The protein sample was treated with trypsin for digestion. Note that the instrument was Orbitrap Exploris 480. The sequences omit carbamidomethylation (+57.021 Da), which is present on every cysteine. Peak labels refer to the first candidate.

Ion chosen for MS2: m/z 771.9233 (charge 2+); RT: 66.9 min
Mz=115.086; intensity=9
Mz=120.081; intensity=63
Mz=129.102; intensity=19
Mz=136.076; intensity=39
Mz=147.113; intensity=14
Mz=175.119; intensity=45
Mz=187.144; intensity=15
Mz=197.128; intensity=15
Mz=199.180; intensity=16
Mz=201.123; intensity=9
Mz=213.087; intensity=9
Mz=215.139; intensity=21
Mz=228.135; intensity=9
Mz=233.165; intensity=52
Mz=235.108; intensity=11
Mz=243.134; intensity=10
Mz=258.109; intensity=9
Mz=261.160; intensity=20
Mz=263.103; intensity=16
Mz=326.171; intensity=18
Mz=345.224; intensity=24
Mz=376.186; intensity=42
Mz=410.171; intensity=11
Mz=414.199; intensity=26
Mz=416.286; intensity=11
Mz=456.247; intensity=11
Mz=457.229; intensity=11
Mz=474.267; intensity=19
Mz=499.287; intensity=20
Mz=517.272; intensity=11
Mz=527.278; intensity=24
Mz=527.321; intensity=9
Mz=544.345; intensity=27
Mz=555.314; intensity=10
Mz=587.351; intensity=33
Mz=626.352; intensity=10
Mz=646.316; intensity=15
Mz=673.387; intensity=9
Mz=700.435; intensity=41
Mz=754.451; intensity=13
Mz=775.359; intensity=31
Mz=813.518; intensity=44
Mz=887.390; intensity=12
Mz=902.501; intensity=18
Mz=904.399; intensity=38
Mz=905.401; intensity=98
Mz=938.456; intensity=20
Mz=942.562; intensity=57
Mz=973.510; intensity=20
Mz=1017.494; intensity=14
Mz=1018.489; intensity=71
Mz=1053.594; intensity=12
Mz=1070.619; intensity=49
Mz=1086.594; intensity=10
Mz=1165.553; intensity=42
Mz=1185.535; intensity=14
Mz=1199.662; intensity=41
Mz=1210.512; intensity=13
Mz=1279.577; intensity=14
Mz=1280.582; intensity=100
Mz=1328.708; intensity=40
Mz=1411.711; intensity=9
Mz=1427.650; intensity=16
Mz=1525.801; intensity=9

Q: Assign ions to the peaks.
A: [(175.119, "y1 +R"), (345.224, "y3 +GL"), (474.267, "y4 +E"), (587.351, "y5 +L"), (700.435, "y6 +L"), (813.518, "y7 +L"), (942.562, "y8 +E"), (1070.619, "y9 +Q"), (1199.662, "y10 +E"), (1328.708, "y11 +E"), (215.139, "b2 +LT"), (1053.594, "y9-NH3"), (197.128, "b2-H2O"), (326.171, "b3-H2O"), (187.144, "a2")]

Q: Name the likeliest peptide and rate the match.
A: LTEEQELLLEGLR
Reliability: 0.99
Alternatives: -
Another precursor seems to contribute: IFDFIEEENIDR, 2+, precursor 770.37. Ions: b2 261.160, b3 376.186, y4 517.272, y5 646.316, y6 775.359, y7 904.399, y10 1279.577